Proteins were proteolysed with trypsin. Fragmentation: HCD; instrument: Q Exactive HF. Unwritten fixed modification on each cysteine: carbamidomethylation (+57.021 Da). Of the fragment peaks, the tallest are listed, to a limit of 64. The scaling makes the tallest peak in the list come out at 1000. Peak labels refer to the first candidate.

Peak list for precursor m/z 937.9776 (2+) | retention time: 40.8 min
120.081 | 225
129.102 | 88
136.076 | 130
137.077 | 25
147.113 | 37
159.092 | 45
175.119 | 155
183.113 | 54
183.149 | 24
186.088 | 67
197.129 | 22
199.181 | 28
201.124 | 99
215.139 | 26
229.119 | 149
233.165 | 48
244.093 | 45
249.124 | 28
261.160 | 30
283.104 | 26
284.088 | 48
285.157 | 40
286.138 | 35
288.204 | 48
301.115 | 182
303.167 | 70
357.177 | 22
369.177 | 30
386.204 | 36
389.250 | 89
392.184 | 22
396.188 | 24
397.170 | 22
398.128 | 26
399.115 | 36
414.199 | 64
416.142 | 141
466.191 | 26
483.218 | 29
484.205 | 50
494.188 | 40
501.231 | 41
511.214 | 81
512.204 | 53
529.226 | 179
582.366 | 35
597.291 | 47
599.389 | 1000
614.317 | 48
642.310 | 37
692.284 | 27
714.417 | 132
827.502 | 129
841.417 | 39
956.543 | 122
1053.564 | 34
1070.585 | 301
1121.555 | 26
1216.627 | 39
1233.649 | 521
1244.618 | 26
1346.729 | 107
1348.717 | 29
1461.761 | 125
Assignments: Imm-Y at 136.076, y1 at 175.119, int GQ at 186.088, int IT-H2O at 197.129, a2 at 201.124, int IT at 215.139, b2 at 229.119, int QD at 244.093, b3 at 286.138, y2 at 288.204, int DGQ at 301.115, int QDI at 357.177, a4 at 386.204, y3 at 389.250, int DIY at 392.184, b4-H2O at 396.188, b4-NH3 at 397.170, b4 at 414.199, int DGQD at 416.142, a5 at 501.231, b5-H2O at 511.214, b5-NH3 at 512.204, b5 at 529.226, y5-NH3 at 582.366, y5 at 599.389, a6 at 614.317, b6 at 642.310, y6 at 714.417, y7 at 827.502, y8 at 956.543, y9-NH3 at 1053.564, y9 at 1070.585, y10-NH3 at 1216.627, y10 at 1233.649, y11 at 1346.729, y12 at 1461.761
Candidate sequences: {"LDGQDIYNELDPITLR": "99%"}
Modifications: none
Elemental formula: C82H131N21O29
Monoisotopic mass: 1873.9422 Da
Bonds covered: 13 of 15
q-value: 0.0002
Neutral mass: 1873.941 Da